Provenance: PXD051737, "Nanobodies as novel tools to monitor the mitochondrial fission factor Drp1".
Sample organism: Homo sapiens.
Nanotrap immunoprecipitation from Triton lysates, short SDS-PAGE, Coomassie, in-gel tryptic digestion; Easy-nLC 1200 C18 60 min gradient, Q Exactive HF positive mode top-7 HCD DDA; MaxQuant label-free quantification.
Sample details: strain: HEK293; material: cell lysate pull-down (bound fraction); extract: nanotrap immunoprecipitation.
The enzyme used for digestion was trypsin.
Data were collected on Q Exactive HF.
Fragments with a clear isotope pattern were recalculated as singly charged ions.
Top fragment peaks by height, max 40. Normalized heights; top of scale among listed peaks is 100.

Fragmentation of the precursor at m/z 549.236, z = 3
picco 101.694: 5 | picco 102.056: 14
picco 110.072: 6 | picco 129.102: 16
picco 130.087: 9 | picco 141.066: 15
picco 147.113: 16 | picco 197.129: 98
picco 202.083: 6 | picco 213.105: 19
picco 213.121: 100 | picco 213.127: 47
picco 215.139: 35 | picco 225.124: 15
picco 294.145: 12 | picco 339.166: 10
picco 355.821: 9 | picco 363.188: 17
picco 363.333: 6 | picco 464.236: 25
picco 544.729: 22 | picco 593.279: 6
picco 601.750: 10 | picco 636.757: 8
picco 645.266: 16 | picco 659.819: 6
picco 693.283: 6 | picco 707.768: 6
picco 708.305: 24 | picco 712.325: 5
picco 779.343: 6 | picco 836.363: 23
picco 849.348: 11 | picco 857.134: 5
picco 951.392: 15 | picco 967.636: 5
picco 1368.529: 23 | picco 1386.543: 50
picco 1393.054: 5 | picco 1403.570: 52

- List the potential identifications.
  ELNSNHDGADETSEK
Probability: 0.99

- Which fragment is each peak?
  a_1 102.06
imm(H) 110.07
y_1-H2O 129.10
y_1-NH3 130.09
y_1 147.11
internal NS 202.08
a_2 215.14
b_2-H2O 225.12
b_3-H2O 339.17
y_3 363.19
y_4 464.24
y_10²⁺ 544.73
y_5 593.28
y_11²⁺ 601.75
y_12-NH3²⁺ 636.76
y_12²⁺ 645.27
y_13-H2O²⁺ 693.28
y_6 708.31
y_7 779.34
y_8 836.36
b_8-H2O 849.35
y_9 951.39
y_13-NH3 1386.54
y_13 1403.57

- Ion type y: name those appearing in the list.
  y1, y3, y4, y5, y6, y7, y8, y9, y10, y11, y12 and y13.

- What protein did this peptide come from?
  Isoform 2 of Protein SET (SET, Q01105-2), residues 12 to 26.